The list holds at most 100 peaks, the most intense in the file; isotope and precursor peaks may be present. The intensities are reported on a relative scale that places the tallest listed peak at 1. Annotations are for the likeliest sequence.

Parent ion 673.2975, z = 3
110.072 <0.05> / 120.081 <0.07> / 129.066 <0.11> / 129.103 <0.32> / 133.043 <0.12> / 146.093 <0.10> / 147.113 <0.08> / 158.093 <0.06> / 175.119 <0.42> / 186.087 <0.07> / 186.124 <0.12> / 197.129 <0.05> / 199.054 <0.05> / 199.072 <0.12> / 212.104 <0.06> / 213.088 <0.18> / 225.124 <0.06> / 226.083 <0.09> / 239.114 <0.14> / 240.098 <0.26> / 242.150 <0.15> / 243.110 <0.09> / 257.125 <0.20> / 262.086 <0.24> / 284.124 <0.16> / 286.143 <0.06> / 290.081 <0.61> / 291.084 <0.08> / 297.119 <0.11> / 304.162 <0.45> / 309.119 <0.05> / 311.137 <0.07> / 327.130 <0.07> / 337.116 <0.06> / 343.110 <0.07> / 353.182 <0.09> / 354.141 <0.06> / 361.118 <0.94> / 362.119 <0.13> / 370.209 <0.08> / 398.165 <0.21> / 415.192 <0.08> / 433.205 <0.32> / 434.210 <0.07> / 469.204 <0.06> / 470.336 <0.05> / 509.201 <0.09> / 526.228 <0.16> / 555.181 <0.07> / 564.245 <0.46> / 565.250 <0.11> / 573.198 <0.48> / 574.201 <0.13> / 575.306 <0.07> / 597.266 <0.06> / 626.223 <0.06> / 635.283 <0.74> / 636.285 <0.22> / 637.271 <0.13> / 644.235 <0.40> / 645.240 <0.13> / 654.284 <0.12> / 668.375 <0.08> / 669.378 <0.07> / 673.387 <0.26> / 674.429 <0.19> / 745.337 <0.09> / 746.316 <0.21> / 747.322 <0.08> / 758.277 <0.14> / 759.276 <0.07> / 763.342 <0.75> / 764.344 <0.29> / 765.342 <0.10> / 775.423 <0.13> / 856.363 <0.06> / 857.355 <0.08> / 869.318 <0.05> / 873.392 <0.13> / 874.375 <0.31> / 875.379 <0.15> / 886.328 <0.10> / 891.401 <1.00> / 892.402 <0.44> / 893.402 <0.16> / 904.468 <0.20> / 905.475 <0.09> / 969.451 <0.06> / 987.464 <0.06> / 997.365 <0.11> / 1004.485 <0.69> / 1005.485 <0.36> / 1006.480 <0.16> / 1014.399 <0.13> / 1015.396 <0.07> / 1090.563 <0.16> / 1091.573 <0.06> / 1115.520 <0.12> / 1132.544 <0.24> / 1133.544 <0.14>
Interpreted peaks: 175.119 -> y1 +R; 304.162 -> y2 +E; 433.205 -> y3 +E; 564.245 -> y4 +M; 635.283 -> y5 +A; 763.342 -> y6 +Q; 891.401 -> y7 +Q; 1004.485 -> y8 +L; 1132.544 -> y9 +Q; 290.081 -> b2 +C[Carbamidomethyl]E; 361.118 -> b3 +A; 573.198 -> b5 +PD; 644.235 -> b6 +A; 758.277 -> b7 +N; 1014.399 -> b9 +QQ; 158.093 -> y1-17; 415.192 -> y3-18; 745.337 -> y6-18; 746.316 -> y6-17; 873.392 -> y7-18; 874.375 -> y7-17; 987.464 -> y8-17; 1115.520 -> y9-17; 343.110 -> b3-18; 626.223 -> b6-18; 869.318 -> b8-17; 997.365 -> b9-17; 133.043 -> a1; 262.086 -> a2; 186.087 -> int AN; 213.088 -> int PD; 242.150 -> int QL; 243.110 -> int NQ; 257.125 -> int QQ; 284.124 -> int APD; 370.209 -> int QQL; 398.165 -> int PDAN; 526.228 -> int PDANQ; 654.284 -> int PDANQQ; 291.084 -> b2 M+1; 362.119 -> b3 M+1; 434.210 -> y3 M+1; 565.250 -> y4 M+1; 574.201 -> b5 M+1; 636.285 -> y5 M+1; 645.240 -> b6 M+1; 747.322 -> y6-17 M+1; 759.276 -> b7 M+1; 764.344 -> y6 M+1; 765.342 -> y6 M+2; 875.379 -> y7-17 M+1; 892.402 -> y7 M+1; 893.402 -> y7 M+2; 1005.485 -> y8 M+1; 1006.480 -> y8 M+2; 1015.396 -> b9 M+1; 1133.544 -> y9 M+1
Assignment: C[Carbamidomethyl]EAPDANQQLQQAMEER
ID confidence: 99%
Other possibilities: -
PTMs: carbamidomethylation on C1
Theoretical neutral mass: 2016.8629 Da
Mass error: +3.8 ppm
Matched intensity: 76%
Backbone bonds with an ion: 14 of 16
Observed mass: 2016.871 Da

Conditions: Sample source (organism): Homo sapiens. Protein cleavage by trypsin. Frag. method: HCD.